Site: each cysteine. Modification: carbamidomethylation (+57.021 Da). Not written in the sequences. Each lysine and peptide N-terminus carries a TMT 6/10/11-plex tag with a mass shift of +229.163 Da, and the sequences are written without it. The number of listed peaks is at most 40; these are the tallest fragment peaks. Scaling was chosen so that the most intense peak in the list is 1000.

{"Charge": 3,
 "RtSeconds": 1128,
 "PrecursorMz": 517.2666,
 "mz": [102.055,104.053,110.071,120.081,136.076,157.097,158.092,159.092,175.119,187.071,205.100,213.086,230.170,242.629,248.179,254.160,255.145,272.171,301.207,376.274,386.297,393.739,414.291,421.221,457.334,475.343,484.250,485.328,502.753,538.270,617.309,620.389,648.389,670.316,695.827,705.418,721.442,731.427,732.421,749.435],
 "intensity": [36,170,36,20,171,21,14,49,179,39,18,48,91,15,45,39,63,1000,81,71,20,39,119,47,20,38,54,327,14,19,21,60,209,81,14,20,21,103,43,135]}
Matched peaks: 175.119 = y1, 272.171 = y2, 484.250 = y4, 242.629 = y4^2, 670.316 = y6, 301.207 = b1, 414.291 = b2, 485.328 = b3, 648.389 = b4, 749.435 = b5, 158.092 = y1-17, 254.160 = y2-18, 255.145 = y2-17, 731.427 = b5-18, 386.297 = a2, 457.334 = a3, 721.442 = a5, 187.071 = int(GE), 213.086 = int(PD), 102.055 = E immonium, 104.053 = M immonium, 136.076 = Y immonium, 230.170 = tag ion
Match: ALAYTMGEPDPR
Estimated probability: 0.99
Modifications: only the fixed ones
Formula: C65[13C]4H109N16[15N]O21S
Error: -1.9 ppm
Explained intensity: 84%
Backbone bonds with an ion: 9 of 11
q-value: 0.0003
Protein: Aminopeptidase N (D0Y83_05505, A0A5P6NC80)
Organism: Qipengyuania flava
Order not fixed by the main ion series: G7-E8, P9-D10

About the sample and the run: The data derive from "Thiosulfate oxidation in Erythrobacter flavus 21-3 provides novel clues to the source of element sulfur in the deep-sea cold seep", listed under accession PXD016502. Derived from Qipengyuania flava. The sample was digested using trypsin. How were the spectra acquired? On Q Exactive Plus, using HCD.